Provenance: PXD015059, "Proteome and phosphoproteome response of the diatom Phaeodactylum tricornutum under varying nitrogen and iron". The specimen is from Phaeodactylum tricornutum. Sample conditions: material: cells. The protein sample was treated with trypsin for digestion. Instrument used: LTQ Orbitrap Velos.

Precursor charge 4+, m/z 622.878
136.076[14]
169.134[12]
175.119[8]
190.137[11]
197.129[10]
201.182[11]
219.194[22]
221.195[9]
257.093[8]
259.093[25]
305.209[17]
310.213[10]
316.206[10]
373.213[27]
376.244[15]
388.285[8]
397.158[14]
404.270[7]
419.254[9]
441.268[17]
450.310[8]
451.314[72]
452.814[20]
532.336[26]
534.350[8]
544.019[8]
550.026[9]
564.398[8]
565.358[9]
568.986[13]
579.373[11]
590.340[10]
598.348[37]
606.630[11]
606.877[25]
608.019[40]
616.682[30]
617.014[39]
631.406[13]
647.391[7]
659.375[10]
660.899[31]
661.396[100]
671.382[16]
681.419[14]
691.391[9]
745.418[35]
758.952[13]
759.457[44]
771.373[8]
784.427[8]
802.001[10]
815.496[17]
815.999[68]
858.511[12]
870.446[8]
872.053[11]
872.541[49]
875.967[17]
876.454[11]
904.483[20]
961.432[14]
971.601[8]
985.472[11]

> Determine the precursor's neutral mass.
Evaluating 4 × (m/z − 1.00728) gives 2487.483 Da.

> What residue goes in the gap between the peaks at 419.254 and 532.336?
Subtraction gives 113.082, which matches the residue mass of leucine or isoleucine (L/I) (113.084).

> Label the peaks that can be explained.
[(169.134, "internal PV-CO"), (197.129, "internal PV"), (259.093, "internal EE"), (305.209, "intact tag"), (310.213, "internal PVL"), (373.213, "y3++"), (419.254, "b1"), (451.314, "y1"), (532.336, "b2"), (534.350, "y2-CH4SO"), (598.348, "y2"), (606.877, "prec-CH4SO++++"), (631.406, "b3"), (661.396, "b6++"), (681.419, "y3-CH4SO"), (691.391, "internal EEK[iTRAQ8plex]"), (745.418, "y3"), (759.457, "b8++"), (815.999, "b9++"), (858.511, "y4"), (872.541, "b10++")]

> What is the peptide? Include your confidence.
  [iTRAQ8plex]-NLVEEK[iTRAQ8plex]PVLLFM[Oxidation]K[iTRAQ8plex] (0.99)

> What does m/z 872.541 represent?
Identity of m/z 872.541: b10++ - the first 10 residues (NLVEEKPVLL), charge 2+.

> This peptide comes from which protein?
Glutaredoxin (PHATRDRAFT_9035, B7FPR3), residues 19 to 31.

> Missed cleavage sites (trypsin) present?
Count: 0.